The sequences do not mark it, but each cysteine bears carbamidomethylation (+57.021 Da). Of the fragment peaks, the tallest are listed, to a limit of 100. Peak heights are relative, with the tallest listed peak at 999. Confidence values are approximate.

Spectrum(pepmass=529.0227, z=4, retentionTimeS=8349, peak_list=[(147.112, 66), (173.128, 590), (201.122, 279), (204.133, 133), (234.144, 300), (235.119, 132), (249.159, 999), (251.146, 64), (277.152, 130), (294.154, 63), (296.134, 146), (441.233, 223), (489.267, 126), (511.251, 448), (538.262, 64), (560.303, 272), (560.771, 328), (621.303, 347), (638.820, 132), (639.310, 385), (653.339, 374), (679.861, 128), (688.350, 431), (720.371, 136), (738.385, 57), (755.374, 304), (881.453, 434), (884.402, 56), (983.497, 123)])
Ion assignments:
int. TV-CO: 173.13
y5: 511.25
y13++: 688.35
b6: 639.31
b6-H2O: 621.30
y10++: 560.77
y7: 755.37
y2: 234.14
int. TV: 201.12
b3: 296.13
b7-H2O: 720.37
y12++: 638.82
b13++: 679.86
y9: 983.50
y1: 147.11
b5: 538.26
int. GVH: 294.15
b7: 738.39
y8: 884.40
Peptide: GTHLETVVGVHVEPFGGYSK, probability 99%
Elemental formula: C96H145N25O29
Error: -1.1 ppm
Intensity explained: 60%
Protein's organism: Pseudomonas putida

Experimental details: The sample was sourced from Pseudomonas putida KT2440. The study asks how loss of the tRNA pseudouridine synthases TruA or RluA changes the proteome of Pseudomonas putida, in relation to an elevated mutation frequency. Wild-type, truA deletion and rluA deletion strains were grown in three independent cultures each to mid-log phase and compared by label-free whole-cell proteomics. Conditions of this sample: strain: PaW85 (KT2440 isogenic); material: whole cells; genotype: wild type; medium: M9 glucose + casamino acids; time: mid-log phase. Peptides were produced with trypsin as the protease. Instrument | LTQ Orbitrap XL.